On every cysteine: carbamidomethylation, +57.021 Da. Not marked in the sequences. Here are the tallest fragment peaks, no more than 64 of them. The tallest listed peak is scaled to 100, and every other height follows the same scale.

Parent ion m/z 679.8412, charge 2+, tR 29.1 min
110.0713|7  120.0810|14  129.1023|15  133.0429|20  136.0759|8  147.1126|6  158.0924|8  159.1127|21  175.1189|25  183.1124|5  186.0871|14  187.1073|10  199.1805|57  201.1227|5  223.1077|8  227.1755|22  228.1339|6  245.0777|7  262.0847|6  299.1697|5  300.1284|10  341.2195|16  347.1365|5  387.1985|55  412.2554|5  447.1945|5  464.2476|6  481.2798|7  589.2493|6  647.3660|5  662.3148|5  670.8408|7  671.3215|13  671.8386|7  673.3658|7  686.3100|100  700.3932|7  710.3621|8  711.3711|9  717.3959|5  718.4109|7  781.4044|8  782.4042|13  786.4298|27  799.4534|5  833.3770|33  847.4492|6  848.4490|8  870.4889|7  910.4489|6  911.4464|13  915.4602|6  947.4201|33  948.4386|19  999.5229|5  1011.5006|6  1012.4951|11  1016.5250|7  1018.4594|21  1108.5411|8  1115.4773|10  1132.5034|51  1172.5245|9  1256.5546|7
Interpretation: LINANFPSDPDR - very high
Theoretical neutral mass: 1357.6626 Da; Precursor mass error: +3.8 ppm; Intensity explained: 57%; Cleavages seen: 7 of 11; Order not fixed by the main ion series: P7-D9, P10-D11
Fragment matches:
| m/z | ion |
|---|---|
| 175.1189 | y1 |
| 387.1985 | y3 |
| 686.3100 | y6 |
| 833.3770 | y7 |
| 947.4201 | y8 |
| 1018.4594 | y9 |
| 1132.5034 | y10 |
| 227.1755 | b2 |
| 341.2195 | b3 |
| 412.2554 | b4 |
| 673.3658 | b6 |
| 158.0924 | y1-NH3 |
| 1115.4773 | y10-NH3 |
| 199.1805 | a2 |
| 671.3215 | precursor-NH3++ |
| 186.0871 | NA internal |
| 228.1339 | IN internal |
| 299.1697 | INA internal |
| 300.1284 | NAN internal |
| 120.0810 | immonium F |

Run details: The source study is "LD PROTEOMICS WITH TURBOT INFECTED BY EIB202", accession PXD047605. The sample was sourced from Scophthalmus maximus. Experimental condition: material: liver lipid droplets; time: 48 hours post-injection; treatment: PBS injection (control). Protein digestion was performed with trypsin. The instrument was Q Exactive HF, and the fragmentation method was HCD.